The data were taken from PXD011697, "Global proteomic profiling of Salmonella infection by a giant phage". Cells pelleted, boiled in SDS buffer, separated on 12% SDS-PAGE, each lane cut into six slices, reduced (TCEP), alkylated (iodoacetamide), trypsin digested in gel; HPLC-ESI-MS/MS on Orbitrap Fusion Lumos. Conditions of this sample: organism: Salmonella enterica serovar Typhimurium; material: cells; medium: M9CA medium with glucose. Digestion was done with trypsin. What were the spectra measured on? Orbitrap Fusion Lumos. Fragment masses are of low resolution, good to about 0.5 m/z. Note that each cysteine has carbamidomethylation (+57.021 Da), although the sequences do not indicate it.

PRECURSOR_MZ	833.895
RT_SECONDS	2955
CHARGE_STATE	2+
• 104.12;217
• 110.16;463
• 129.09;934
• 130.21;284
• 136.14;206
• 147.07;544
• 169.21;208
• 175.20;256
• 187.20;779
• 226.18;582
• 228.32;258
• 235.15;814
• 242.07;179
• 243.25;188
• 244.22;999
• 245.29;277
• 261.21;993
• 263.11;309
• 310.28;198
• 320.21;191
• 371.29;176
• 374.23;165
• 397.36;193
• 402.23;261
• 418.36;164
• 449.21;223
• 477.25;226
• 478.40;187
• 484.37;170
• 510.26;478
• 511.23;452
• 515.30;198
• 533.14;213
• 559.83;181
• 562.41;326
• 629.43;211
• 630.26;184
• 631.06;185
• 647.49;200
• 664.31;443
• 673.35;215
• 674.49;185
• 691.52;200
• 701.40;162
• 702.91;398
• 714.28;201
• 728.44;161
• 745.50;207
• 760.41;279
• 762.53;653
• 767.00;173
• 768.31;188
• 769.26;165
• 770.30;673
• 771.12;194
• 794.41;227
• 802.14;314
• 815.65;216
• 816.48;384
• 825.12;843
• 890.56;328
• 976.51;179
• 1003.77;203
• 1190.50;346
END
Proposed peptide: MMGNDDLKAETSINK
P(correct): 0.99
Mods: none
Formula: C67H115N19O26S2
Theoretical neutral mass: 1665.7702 Da
Matched intensity: 46%
Cleavages seen: 11 of 14
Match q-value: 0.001
Neutral mass: 1665.775 Da
Cleavage: one end was not made by the enzyme
Marked peaks: 147.07 is y1 | 261.21 is y2 | 374.23 is y3 | 562.41 is y5 | 691.52 is y6 | 762.53 is y7 | 890.56 is y8 | 1003.77 is y9 | 559.83 is y10^2 | 702.91 is y13^2 | 263.11 is b2 | 320.21 is b3 | 664.31 is b6 | 976.51 is b9 | 647.49 is b12^2 | 129.09 is y1-18 | 243.25 is y2-18 | 244.22 is y2-17 | 673.35 is y6-18 | 760.41 is b7-17 | 235.15 is a2 | 825.12 is precursor-18^2